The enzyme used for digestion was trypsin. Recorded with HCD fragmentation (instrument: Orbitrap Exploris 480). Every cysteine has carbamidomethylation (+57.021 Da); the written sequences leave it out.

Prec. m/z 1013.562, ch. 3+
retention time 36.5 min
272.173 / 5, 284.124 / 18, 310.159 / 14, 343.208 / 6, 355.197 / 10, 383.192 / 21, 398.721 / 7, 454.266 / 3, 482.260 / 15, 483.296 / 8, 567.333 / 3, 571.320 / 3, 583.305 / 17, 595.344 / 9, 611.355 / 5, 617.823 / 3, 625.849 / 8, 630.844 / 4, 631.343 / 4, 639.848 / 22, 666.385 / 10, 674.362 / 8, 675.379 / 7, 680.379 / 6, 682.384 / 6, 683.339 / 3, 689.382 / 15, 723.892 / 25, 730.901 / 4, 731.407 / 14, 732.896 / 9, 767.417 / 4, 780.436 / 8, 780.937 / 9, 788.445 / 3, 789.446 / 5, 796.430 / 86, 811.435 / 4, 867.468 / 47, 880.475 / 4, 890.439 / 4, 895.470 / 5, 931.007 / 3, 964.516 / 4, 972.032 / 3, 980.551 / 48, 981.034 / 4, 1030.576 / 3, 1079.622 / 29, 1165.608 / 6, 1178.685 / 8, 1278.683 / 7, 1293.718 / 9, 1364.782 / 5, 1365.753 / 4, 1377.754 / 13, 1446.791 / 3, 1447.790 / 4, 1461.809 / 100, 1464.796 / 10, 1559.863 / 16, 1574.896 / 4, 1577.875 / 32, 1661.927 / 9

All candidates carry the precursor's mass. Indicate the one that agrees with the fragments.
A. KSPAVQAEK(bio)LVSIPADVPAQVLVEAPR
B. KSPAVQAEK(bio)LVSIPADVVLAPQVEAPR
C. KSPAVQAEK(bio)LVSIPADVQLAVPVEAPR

Selected: B, KSPAVQAEK(bio)LVSIPADVVLAPQVEAPR.

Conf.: strong, 90%
Fragment assignments: 272.173: y2+; 343.208: y3+; 571.320: y5+; 796.430: y7+; 398.721: y7++; 867.468: y8+; 980.551: y9+; 1079.622: y10+; 1178.685: y11+; 1293.718: y12+; 1461.809: y14+; 731.407: y14++; 1574.896: y15+; 1661.927: y16+; 483.296: b5+; 611.355: b6+; 682.384: b7+; 811.435: b8+; 1165.608: b9+; 583.305: b9++; 1278.683: b10+; 639.848: b10++; 1377.754: b11+; 689.382: b11++; 1464.796: b12+; 732.896: b12++; 1577.875: b13+; 789.446: b13++; 931.007: b16++; 482.260: y9-NH3++; 674.362: y13-NH3++; 630.844: b10-H2O++; 631.343: b10-NH3++; 680.379: b11-H2O++; 1446.791: b12-H2O+; 723.892: b12-H2O++; 1559.863: b13-H2O+; 780.436: b13-H2O++; 780.937: b13-NH3++; 972.032: b17-NH3++; 284.124: internal PAD; 355.197: internal SPAV; 383.192: internal PADV; 567.333: internal K(bio)LV; 595.344: internal PADVVL; 1447.790: b12-H2O+ isotope